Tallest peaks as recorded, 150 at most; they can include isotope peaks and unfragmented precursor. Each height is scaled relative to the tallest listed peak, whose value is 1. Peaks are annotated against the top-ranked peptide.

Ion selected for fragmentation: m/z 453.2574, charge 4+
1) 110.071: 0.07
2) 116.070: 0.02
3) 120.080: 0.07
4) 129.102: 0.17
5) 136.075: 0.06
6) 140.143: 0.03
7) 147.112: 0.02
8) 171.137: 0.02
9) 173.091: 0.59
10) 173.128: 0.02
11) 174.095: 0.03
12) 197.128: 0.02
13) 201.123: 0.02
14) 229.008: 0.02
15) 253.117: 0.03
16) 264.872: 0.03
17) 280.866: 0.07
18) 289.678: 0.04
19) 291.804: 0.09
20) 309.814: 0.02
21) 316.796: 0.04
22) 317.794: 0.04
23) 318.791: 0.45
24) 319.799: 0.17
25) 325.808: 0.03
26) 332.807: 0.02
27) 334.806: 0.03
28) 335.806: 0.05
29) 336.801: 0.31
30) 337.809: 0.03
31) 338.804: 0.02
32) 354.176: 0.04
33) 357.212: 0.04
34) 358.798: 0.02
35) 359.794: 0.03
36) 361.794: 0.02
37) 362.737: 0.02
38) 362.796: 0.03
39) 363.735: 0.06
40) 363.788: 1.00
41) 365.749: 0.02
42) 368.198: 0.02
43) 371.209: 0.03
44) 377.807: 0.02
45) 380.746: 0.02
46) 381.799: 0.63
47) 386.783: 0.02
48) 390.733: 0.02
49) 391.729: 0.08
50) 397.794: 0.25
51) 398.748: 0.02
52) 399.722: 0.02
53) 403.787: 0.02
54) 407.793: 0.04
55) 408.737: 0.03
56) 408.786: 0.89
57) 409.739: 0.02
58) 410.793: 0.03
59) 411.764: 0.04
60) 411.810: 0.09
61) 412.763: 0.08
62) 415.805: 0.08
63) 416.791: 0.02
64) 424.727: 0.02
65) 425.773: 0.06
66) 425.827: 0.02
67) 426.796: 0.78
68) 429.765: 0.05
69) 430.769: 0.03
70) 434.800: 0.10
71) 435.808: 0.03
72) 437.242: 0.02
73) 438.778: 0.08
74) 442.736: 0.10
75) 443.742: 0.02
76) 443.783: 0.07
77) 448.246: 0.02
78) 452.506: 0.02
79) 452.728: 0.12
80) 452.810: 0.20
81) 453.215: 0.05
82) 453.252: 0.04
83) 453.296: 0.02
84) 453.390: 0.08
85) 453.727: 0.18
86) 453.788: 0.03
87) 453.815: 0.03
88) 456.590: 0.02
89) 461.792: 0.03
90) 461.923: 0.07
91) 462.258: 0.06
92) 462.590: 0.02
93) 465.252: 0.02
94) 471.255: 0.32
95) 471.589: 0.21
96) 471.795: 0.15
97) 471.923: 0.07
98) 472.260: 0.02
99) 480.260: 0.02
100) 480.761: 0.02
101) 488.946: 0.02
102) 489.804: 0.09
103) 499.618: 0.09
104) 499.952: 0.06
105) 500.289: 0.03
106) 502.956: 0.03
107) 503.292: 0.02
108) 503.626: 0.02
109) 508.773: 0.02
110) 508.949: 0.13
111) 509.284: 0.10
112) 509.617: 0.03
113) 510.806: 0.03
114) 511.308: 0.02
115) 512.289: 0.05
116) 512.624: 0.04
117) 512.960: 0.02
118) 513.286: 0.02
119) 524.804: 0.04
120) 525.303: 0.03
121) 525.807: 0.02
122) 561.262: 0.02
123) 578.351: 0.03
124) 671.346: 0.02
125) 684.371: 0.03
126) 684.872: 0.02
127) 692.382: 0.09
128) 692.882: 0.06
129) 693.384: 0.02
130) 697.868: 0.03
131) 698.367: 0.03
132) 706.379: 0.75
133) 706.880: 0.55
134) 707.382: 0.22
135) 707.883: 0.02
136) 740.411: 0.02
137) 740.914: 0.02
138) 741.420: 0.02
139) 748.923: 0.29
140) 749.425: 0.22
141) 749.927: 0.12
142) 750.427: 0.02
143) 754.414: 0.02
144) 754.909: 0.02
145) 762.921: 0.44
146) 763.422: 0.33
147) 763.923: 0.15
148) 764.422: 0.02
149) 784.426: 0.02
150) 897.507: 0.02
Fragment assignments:
y2 +PG: 173.091
b5: 578.351
b5 2+: 289.678
b6 +Y: 741.420
b6 2+: 371.209
b7 2+ +G: 399.722
b8 +V: 897.507
b9 2+ +Q: 513.286
b12 2+ +RTE: 706.379
b12 3+: 471.255
b13 2+ +L: 762.921
b13 3+: 508.949
b12-NH3 2+: 697.868
b13-NH3 2+: 754.414
Imm-H: 110.071
Imm-Y: 136.075
y2 iso1: 174.095
b12 3+ iso1: 471.589
b12 3+ iso2: 471.923
b12 3+ iso3: 472.260
b13 3+ iso1: 509.284
b13 3+ iso2: 509.617
b12-NH3 2+ iso1: 698.367
b12 2+ iso1: 706.880
b12 2+ iso2: 707.382
b12 2+ iso3: 707.883
b13-NH3 2+ iso1: 754.909
b13 2+ iso1: 763.422
b13 2+ iso2: 763.923
b13 2+ iso3: 764.422
Interpretation: VKRGHYGVQRTELLPG
P(correct): 99%
Competing matches: none in contention
Mods: none; Chemical formula: C80H132N26O22; Share of listed intensity explained: 31%; Cleavages seen: 8 of 15; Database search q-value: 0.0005; Order taken from the database: V1-H5, R10-E12, P15-G16

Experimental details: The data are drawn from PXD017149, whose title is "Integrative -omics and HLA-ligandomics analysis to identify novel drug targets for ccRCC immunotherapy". Sample: Homo sapiens. Recorded for this sample: material: tumor tissue; clinical group: clear cell renal cell carcinoma; extract: HLA class II peptides (Tü39 and L243 immunoprecipitation). Enzyme: none (no digestion step). MS2 spectra: HCD, acquired on LTQ Orbitrap.